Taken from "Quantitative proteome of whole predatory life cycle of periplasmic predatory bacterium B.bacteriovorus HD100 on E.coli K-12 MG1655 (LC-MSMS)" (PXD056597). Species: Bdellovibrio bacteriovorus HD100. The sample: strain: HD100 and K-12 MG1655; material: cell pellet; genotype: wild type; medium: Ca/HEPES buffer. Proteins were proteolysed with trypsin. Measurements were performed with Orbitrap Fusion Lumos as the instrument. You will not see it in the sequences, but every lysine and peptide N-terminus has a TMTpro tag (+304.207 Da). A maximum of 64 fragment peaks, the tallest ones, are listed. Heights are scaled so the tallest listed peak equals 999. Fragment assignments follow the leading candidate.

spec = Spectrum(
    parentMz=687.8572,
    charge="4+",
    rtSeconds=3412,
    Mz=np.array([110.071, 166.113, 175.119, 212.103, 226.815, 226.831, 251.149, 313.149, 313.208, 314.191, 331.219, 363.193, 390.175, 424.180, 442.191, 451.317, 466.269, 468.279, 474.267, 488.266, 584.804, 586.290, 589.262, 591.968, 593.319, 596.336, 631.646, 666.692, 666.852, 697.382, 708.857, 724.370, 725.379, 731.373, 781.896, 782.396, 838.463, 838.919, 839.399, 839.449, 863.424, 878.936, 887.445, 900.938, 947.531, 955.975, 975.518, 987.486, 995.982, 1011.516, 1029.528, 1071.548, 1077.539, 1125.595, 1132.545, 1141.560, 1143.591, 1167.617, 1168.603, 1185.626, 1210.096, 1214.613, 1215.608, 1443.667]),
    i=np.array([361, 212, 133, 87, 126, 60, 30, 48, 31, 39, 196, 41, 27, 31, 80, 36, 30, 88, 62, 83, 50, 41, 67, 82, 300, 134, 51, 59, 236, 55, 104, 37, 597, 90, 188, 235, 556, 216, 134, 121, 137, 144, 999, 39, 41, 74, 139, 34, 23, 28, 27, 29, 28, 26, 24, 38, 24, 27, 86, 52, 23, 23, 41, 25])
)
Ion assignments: 110.07 H immonium, 166.11 y2(2+), 175.12 y1, 212.10 internal PN, 251.15 internal LH, 313.15 internal PNT, 313.21 y2-H2O, 314.19 y2-NH3, 331.22 y2, 442.19 internal PNTE, 468.28 b1, 488.27 b5(2+), 584.80 b7-H2O(2+), 589.26 internal PNTEF, 591.97 y16(3+), 593.32 y11(2+), 596.34 b2, 666.85 y12(2+), 697.38 a3, 708.86 b9(2+), 725.38 b3, 731.37 y13(2+), 781.90 y14(2+), 782.40 b10(2+), 838.46 b4, 838.92 y15(2+), 878.94 y16-NH3(2+), 887.45 y16(2+), 900.94 b13-H2O(2+), 947.53 a5, 955.98 y17(2+), 975.52 b5, 987.49 b15-NH3(2+), 995.98 b15(2+), 1071.55 y10-NH3, 1132.55 y20-NH3(2+), 1167.62 y11-H2O, 1168.60 b7-H2O, 1185.63 y11
Plausible peptides:
* YQELHPNTEFPGTATIQADRR (confidence 99%)
Modified residues: only the fixed ones; Calculated monoisotopic mass: 2747.3952 Da; Mass error: +1.6 ppm; Explained intensity: 82%; Bond coverage: 13 of 20; From protein: Adventurous gliding motility protein S (B9G79_07340, A0A1Z3NDB2); Protein's organism: Bdellovibrio bacteriovorus; Residues the ladder does not order: P11-T15, I16-D19